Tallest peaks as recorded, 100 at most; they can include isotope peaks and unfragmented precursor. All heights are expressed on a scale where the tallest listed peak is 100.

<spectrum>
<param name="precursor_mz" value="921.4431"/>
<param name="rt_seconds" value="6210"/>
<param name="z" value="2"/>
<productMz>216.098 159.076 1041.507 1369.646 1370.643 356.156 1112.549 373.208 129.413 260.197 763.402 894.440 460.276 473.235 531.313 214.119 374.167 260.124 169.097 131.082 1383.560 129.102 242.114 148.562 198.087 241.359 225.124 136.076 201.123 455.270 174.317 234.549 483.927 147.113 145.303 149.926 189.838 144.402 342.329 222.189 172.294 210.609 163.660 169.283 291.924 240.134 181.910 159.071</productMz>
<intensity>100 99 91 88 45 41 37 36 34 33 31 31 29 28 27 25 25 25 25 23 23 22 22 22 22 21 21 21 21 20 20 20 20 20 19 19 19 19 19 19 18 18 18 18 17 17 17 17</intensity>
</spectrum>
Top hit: SATNVEQAFMTMAAEIK (high, 99%)
Elemental formula: C78H128N20O27S2
Calculated mass: 1840.8699 Da
Precursor mass error: +0.9 ppm
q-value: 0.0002
Observed mass: 1840.872 Da
Marked peaks: y1-H2O (129.102), a2 (131.082), y1 (147.113), b2 (159.076), int(TN-H2O) (198.087), int(NV) (214.119), int(TN) (216.098), b3-H2O (242.114), b3 (260.124), y2 (260.197), b4-H2O (356.156), b4 (374.167), y4 (460.276), b5 (473.235), y5 (531.313), y7 (763.402), y8 (894.440), y9 (1041.507), y10 (1112.549), y12 (1369.646), y12 iso1 (1370.643)

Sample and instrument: Digestion: trypsin. Measurements were performed with Q Exactive as the instrument.